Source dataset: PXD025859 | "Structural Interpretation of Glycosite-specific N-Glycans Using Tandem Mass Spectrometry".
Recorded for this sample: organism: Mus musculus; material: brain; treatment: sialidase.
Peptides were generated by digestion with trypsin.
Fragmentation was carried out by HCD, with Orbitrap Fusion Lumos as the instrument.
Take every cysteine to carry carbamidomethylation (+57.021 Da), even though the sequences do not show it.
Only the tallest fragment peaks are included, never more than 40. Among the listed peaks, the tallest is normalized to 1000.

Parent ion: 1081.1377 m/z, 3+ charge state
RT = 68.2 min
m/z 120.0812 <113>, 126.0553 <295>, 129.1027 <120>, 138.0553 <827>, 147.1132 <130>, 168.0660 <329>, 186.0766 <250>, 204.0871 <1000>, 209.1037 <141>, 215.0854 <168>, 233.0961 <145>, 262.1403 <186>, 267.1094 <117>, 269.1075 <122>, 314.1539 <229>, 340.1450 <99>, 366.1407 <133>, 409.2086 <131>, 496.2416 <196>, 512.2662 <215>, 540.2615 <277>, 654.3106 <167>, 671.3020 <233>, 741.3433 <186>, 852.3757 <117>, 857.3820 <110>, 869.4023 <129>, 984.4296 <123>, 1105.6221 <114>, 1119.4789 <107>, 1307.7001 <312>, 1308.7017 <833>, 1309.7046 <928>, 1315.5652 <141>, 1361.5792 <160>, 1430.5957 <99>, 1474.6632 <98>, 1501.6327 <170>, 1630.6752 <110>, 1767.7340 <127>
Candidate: MTVAHMWFDNQIHEADTTEDQSGTSFDK
Probability: 0.99
Mods: none
Elemental formula: C138H201N37O50S2
Share of listed intensity explained: 43%
Bond coverage: 19 of 27
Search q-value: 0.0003
Neutral mass: 3240.391 Da
Order not fixed by the main ion series: M1-T2, V3-H5, F8-D9, N10-Q11, T17-E19, G23-T24
Assigned peaks: 120.08 imm F, 129.10 y1-H2O, 147.11 y1, 215.09 b2-H2O, 233.10 b2, 262.14 y2, 314.15 b3-H2O, 340.15 internal AHM, 409.21 y3, 496.24 y4, 512.27 a5, 540.26 b5, 654.31 y6, 671.30 b6, 741.34 y7, 852.38 y8-NH3, 857.38 b7, 869.40 y8, 984.43 y9, 1119.48 b9, 1315.57 y12, 1361.58 b11, 1430.60 y13, 1474.66 b12, 1501.63 y14, 1630.68 y15, 1767.73 y16